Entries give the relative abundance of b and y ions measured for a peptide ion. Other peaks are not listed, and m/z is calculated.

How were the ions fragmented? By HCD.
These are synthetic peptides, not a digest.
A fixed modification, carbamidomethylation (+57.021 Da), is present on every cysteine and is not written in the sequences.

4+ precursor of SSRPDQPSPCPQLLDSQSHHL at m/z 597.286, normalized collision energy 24
(175.071, 1%) "b2"
(269.161, 1%) "y2"
(272.130, 1%) "b5++"
(331.172, 2%) "b3"
(336.159, 11%) "b6++"
(354.675, 1%) "y6++"
(384.685, 6%) "b7++"
(412.188, 1%) "y7++"
(425.554, 1%) "y11+++"
(428.201, 31%) "b8++"
(468.730, 1%) "y8++"
(476.728, 1%) "b9++"
(478.898, 1%) "y12+++"
(493.252, 1%) "y4"
(511.249, 17%) "y13+++"
(543.252, 7%) "b5"
(556.743, 1%) "b10++"
(572.611, 9%) "y15+++"
(589.302, 1%) "y10++"
(605.269, 1%) "b11++"
(621.310, 1%) "y5"
(637.828, 17%) "y11++"
(669.299, 1%) "b12++"
(671.311, 32%) "b6"
(708.342, 3%) "y6"
(717.843, 4%) "y12++"
(766.370, 100%) "y13++"
(809.886, 5%) "y14++"
(823.369, 4%) "y7"
(855.396, 6%) "b8"
(858.412, 18%) "y15++"
(936.453, 3%) "y8"
(1049.537, 1%) "y9"
(1274.649, 7%) "y11"

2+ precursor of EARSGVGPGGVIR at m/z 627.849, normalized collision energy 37
(175.119, 71%) "y1"
(201.087, 5%) "b2"
(288.203, 5%) "y2"
(299.687, 4%) "y6++"
(328.198, 3%) "y7++"
(357.188, 16%) "b3"
(387.271, 2%) "y3"
(406.206, 5%) "b9++"
(434.717, 9%) "b10++"
(444.220, 5%) "b4"
(444.293, 4%) "y4"
(501.242, 3%) "b5"
(501.314, 4%) "y5"
(527.809, 5%) "y11++"
(563.328, 100%) "y12++"
(598.367, 29%) "y6"
(600.310, 10%) "b6"
(655.389, 69%) "y7"
(657.331, 14%) "b7"
(754.457, 11%) "y8"
(811.478, 29%) "y9"
(868.427, 30%) "b10"
(898.510, 51%) "y10"
(967.496, 30%) "b11"
(1080.580, 13%) "b12"

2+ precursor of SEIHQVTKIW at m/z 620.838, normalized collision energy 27
(205.097, 54%) "y1"
(217.082, 14%) "b2"
(318.181, 35%) "y2"
(330.166, 3%) "b3"
(446.276, 7%) "y3"
(456.259, 42%) "y7++"
(462.251, 43%) "b8++"
(467.225, 22%) "b4"
(512.801, 26%) "y8++"
(518.793, 100%) "b9++"
(547.324, 9%) "y4"
(595.283, 23%) "b5"
(646.392, 12%) "y5"
(694.352, 32%) "b6"
(774.451, 17%) "y6"
(795.400, 42%) "b7"
(911.510, 14%) "y7"
(923.495, 48%) "b8"
(1036.579, 27%) "b9"

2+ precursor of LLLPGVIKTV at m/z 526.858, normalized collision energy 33
(118.086, 2%) "y1"
(219.134, 5%) "y2"
(227.175, 100%) "b2"
(340.259, 5%) "b3"
(347.229, 17%) "y3"
(357.231, 74%) "y7++"
(413.773, 8%) "y8++"
(460.313, 8%) "y4"
(559.381, 3%) "y5"
(593.402, 1%) "b6"
(616.403, 14%) "y6"
(713.456, 83%) "y7"
(826.540, 11%) "y8"
(939.624, 1%) "y9"

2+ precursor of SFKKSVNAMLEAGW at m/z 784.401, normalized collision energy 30
(205.097, 75%) "y1"
(235.108, 14%) "b2"
(262.119, 100%) "y2"
(333.156, 31%) "y3"
(363.203, 5%) "b3"
(431.743, 3%) "b8++"
(462.198, 13%) "y4"
(491.298, 8%) "b4"
(497.263, 17%) "b9++"
(553.805, 17%) "b10++"
(575.282, 9%) "y5"
(578.330, 7%) "b5"
(618.326, 29%) "b11++"
(653.845, 21%) "b12++"
(667.350, 3%) "y12++"
(677.398, 11%) "b6"
(682.356, 11%) "b13++"
(706.323, 3%) "y6"
(740.884, 1%) "y13++"
(777.360, 1%) "y7"
(791.441, 10%) "b7"
(862.478, 17%) "b8"
(993.519, 24%) "b9"
(1106.603, 19%) "b10"
(1205.598, 4%) "y11"
(1235.645, 20%) "b11"
(1306.682, 13%) "b12"
(1333.693, 2%) "y12"
(1363.704, 10%) "b13"

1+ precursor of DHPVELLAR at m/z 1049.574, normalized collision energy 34
(175.119, 8%) "y1"
(246.156, 2%) "y2"
(253.093, 9%) "b2"
(350.146, 2%) "b3"
(359.240, 2%) "y3"
(449.214, 5%) "b4"
(472.324, 13%) "y4"
(578.257, 12%) "b5"
(601.367, 1%) "y5"
(691.341, 10%) "b6"
(797.488, 7%) "y7"
(804.425, 8%) "b7"
(875.462, 5%) "b8"
(934.547, 100%) "y8"